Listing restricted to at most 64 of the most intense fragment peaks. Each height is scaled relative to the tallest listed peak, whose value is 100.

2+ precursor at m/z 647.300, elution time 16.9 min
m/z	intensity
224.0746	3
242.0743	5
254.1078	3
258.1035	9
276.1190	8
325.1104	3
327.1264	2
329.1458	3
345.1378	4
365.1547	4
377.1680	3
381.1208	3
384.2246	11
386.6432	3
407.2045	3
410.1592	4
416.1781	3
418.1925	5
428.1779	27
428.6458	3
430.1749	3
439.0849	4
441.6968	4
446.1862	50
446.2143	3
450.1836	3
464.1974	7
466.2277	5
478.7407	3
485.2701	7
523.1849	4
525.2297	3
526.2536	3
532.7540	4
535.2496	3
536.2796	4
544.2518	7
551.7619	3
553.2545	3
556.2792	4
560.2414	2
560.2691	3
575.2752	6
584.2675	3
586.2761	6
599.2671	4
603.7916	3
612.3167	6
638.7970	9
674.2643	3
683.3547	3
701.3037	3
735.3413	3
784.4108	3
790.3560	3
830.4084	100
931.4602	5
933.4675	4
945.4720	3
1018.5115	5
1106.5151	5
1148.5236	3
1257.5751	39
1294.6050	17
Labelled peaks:
ion	m/z
b3-H2O	258.1035
b3	276.1190
b4-H2O	345.1378
internal-TSST	377.1680
internal-PSAK	384.2246
b5-H2O	446.1862
b5	464.1974
y9^2+	466.2277
y11-H2O^2+	544.2518
y11^2+	553.2545
y5	575.2752
y12^2+	603.7916
internal-PSAKPM	612.3167
precursor-NH3^2+	638.7970
b8-H2O	701.3037
y8	830.4084
y9	931.4602
Interpretation: STSSTPSAKPMAE
Chance of being right: 0.99
Modified residues: none; Molecular formula: C52H88N14O22S; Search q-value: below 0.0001; Protein match: Phosphoribosylformylglycinamidine synthase subunit PurL (purL, Q9A5F0); Residues: 2-14; Measured neutral mass: 1292.585 Da; Order taken from the database: P6-A8, K9-E13

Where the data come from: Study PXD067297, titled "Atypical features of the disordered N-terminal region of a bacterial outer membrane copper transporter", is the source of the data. Sample species: Caulobacter vibrioides NA1000. Experimental condition: strain: NA1000; medium: PYE. The digestion used trypsin. The data come from timsTOF Pro.